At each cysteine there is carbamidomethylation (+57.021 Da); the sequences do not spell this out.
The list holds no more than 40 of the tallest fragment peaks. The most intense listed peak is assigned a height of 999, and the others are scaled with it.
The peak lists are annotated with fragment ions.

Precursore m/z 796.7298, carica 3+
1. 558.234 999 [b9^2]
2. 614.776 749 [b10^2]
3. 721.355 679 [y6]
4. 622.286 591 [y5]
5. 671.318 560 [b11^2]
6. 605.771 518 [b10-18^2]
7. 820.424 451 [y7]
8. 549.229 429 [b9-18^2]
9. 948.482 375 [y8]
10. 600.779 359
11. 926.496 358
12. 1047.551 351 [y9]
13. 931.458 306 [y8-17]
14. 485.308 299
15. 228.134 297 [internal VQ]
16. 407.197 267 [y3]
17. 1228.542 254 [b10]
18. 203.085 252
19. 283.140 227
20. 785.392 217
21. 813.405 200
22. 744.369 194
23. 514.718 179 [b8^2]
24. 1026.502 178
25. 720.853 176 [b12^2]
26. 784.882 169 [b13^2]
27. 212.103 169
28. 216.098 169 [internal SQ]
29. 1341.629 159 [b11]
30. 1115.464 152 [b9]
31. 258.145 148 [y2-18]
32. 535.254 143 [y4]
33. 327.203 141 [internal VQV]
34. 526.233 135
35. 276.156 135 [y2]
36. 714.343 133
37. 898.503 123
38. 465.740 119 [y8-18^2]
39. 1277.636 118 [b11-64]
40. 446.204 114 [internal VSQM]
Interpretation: MM(+15.99)HTRPEESLLVQVVSQMEK (weak); alternatively M(+15.99)MHTRPEESLLVQVVSQMEK (weak)
These differ only in where the modification sits.

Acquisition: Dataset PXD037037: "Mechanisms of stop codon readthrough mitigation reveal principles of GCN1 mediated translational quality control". Species listed for the study: Caenorhabditis elegans and Homo sapiens. The proteins were cleaved with trypsin. Instrument: Q Exactive HF; fragmentation: HCD.